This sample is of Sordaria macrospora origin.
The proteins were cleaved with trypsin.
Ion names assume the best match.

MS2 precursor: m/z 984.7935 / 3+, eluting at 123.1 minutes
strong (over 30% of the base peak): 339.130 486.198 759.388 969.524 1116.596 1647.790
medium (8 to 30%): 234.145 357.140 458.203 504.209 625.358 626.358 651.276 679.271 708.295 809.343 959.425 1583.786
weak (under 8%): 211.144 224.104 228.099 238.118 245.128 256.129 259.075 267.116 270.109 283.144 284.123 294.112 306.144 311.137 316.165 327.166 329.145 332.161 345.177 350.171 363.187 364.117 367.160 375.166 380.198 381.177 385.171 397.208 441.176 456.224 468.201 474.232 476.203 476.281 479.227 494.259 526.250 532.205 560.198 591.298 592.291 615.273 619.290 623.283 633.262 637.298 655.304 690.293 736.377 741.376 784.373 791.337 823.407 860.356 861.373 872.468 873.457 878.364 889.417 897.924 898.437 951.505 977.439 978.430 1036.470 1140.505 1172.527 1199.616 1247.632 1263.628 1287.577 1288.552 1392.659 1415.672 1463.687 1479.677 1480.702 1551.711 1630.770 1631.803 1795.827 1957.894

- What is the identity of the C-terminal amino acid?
  It is lysine (K).

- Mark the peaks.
  969.524,y9
759.388,y7
1647.790,y15
486.198,b5-H2O
339.130,b4-H2O
1116.596,y10
651.276,b6
504.209,b5
357.140,b4
1583.786,y15-CH4SO
234.145,y2
679.271,PASEM(ox)F internal
708.295,b7
809.343,b8
1140.505,b11-H2O
591.298,y5
526.250,PADLE internal
532.205,PASEM(ox) internal
284.123,PAD internal
791.337,b8-H2O
329.145,a4
977.439,b10-H2O
385.171,PASE internal
872.468,y8
889.417,y16-NH3^2+
1287.577,b12-H2O
211.144,PL internal
1263.628,y11
345.177,y3-H2O
741.376,y7-H2O
350.171,SVY internal
238.118,PAS-H2O internal
363.187,y3
878.364,b9-H2O
494.259,PLPAD internal
256.129,PAS internal
397.208,LPAD internal
633.262,b6-H2O
283.144,YF-CO internal
1288.552,b12-NH3
270.109,b3
479.227,YFPA internal
1392.659,y12
1630.770,y15-NH3
311.137,YF internal
332.161,SVY-H2O internal
364.117,SEM(ox) internal
245.128,FP internal
380.198,y7^2+
623.283,a6
690.293,b7-H2O
951.505,y9-H2O
316.165,FPA internal
306.144,ASF internal

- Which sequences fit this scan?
  1) (pyro)-QSASFFGTSVYFPASEM(ox)FPLPADLESK, probability 0.99

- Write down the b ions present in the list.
  b3, b4, b5, b6, b7 and b8.